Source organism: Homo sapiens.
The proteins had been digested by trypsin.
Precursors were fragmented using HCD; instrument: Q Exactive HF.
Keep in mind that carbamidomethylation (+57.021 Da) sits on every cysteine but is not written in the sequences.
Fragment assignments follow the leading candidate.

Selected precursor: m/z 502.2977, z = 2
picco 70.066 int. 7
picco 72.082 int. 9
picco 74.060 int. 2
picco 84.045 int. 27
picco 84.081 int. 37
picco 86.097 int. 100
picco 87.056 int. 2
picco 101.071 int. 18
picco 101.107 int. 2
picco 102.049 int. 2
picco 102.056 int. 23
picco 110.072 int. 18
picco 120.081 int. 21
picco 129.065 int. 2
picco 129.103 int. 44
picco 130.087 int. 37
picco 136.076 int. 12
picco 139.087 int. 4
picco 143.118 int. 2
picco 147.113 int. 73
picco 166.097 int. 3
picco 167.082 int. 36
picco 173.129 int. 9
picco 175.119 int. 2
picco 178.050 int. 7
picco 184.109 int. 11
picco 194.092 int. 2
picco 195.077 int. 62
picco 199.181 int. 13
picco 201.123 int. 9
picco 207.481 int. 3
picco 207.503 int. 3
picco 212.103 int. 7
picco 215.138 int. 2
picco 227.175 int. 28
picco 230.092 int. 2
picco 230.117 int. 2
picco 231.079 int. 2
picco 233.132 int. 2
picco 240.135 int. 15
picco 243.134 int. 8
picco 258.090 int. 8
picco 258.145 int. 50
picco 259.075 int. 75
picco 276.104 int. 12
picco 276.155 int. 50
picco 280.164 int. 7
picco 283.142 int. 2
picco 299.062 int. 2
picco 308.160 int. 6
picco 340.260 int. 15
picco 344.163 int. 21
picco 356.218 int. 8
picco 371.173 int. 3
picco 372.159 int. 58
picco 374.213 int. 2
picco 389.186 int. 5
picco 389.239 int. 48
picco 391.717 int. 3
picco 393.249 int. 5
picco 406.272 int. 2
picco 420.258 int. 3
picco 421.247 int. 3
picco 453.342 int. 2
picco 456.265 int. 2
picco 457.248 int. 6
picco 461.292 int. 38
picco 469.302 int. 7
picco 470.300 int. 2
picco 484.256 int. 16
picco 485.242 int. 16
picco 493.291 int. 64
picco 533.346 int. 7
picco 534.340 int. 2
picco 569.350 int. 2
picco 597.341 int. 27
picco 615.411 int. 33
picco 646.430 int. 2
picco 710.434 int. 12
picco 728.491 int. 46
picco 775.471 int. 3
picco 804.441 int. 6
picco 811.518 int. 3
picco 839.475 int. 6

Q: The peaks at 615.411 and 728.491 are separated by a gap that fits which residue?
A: The spacing comes out at 113.080. That corresponds to leucine or isoleucine (L/I), residue mass 113.084.

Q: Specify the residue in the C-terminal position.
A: K = lysine.

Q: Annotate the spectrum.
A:
84.045 → immonium E-H2O
84.081 → immonium K-NH3
86.097 → immonium L/I
101.071 → a1
101.107 → immonium K
102.056 → immonium E
129.103 → y1-H2O
130.087 → y1-NH3
147.113 → y1
199.181 → LL-CO internal
212.103 → b2-CH4SO
215.138 → LE-CO internal
227.175 → LL internal
243.134 → LE internal
258.090 → b2-H2O
258.145 → y2-H2O
259.075 → b2-NH3
276.104 → b2
276.155 → y2
340.260 → LLL internal
356.218 → LLE internal
371.173 → b3-H2O
372.159 → b3-NH3
374.213 → M(+15.99)LL internal
389.186 → b3
389.239 → y3
453.342 → LLLL internal
469.302 → LLLE internal
470.300 → precursor-CH4SO(2+)
484.256 → b4-H2O
485.242 → b4-NH3
493.291 → precursor-H2O(2+)
597.341 → b5-H2O
615.411 → y5
710.434 → b6-H2O
728.491 → y6
839.475 → b7-H2O

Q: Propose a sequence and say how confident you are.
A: QM(+15.99)LLLLEK
Estimated probability: 0.99

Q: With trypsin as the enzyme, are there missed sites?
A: None were missed.

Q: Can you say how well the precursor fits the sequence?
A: With a calculated m/z of 502.2965, the error comes to +2.5 ppm.

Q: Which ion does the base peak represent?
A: Identity of m/z 86.097: immonium L/I - the immonium ion of leucine or isoleucine.